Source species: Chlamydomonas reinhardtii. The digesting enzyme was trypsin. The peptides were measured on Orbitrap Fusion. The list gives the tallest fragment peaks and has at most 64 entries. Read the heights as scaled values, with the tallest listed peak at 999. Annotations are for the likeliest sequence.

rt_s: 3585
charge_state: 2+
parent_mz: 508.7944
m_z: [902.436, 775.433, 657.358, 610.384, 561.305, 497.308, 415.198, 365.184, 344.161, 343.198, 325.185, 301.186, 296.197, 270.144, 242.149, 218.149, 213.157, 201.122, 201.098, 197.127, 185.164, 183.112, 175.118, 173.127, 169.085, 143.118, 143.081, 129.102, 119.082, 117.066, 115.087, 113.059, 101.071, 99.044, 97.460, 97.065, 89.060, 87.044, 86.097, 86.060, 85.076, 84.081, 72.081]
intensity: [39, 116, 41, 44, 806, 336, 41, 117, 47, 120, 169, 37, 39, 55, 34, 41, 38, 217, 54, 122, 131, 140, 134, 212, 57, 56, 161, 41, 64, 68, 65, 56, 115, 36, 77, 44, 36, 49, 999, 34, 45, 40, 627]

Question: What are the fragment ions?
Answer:
- 218.149: y2 +AK
- 365.184: y3 +M(+15.99)
- 561.305: y5 +PV
- 775.433: y7 +TI
- 143.081: b2 +AA
- 242.149: b3 +V
- 343.198: b4 +T
- 129.102: y1-H2O
- 201.122: y2-NH3
- 301.186: y3-CH4SO
- 497.308: y5-CH4SO
- 657.358: y6-NH3
- 325.185: b4-H2O
- 115.087: a2
- 197.127: internal PV
- 344.161: internal PVM(+15.99)
- 415.198: internal PVM(+15.99)A
- 72.081: imm. V
- 84.081: imm. K-NH3
- 86.097: imm. L/I

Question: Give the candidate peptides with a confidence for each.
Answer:
  AAVTIPVM(+15.99)AK - 0.99

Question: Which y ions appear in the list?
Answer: y2, y3, y5 and y7.

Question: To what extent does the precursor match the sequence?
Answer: Compared with the calculated m/z (508.7941), the error amounts to +0.6 ppm.

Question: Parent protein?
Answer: pyridoxal 5'-phosphate synthase (glutamine hydrolyzing) (CHLRE_15g643550v5, A0A2K3CWZ6), residues 75 to 84.